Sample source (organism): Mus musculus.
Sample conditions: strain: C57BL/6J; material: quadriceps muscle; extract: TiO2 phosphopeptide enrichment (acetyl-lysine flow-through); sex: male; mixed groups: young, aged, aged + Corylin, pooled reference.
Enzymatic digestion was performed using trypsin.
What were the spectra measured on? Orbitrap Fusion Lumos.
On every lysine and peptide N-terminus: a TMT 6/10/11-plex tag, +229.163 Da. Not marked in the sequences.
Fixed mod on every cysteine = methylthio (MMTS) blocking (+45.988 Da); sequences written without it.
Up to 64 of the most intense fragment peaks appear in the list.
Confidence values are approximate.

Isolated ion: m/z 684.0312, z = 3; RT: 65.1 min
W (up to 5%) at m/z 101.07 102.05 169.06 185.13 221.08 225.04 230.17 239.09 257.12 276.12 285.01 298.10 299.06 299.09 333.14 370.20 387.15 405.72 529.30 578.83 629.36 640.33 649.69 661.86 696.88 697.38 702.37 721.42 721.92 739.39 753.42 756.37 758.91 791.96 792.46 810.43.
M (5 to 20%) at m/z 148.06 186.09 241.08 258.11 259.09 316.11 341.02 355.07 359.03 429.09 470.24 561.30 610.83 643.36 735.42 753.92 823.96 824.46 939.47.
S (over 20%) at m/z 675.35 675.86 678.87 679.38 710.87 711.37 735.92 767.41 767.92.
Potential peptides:
* M[Oxidation]KEEEVEALLAGQE (99%)
Modified residues: oxidation on M1
Elemental formula: C82[13C]8H150N18[15N]2O31S
Precursor error: +0.6 ppm
Backbone bonds with an ion: 9 of 13
Source protein: Myosin light chain 1/3, skeletal muscle isoform (Myl1, P05977)
Position in protein: 157-170
Taxon: Mus musculus
Precursor neutral mass: 2049.072 Da
Specificity: one end was not made by the enzyme
Residues the ladder does not order: M1-E5
Ions assigned:
  101.07 Imm-Q
  102.05 Imm-E
  148.06 y1
  230.17 intact tag
  257.12 int. AGQ
  258.11 y2-H2O
  259.09 y2-NH3
  276.12 y2
  316.11 y3-NH3
  333.14 y3
  387.15 y4-NH3
  561.30 b5++
  610.83 b6++
  675.35 b7++
  675.86 b7++ 13C
  710.87 b8++
  711.37 b8++ 13C
  767.41 b9++
  767.92 b9++ 13C
  823.96 b10++
  824.46 b10++ 13C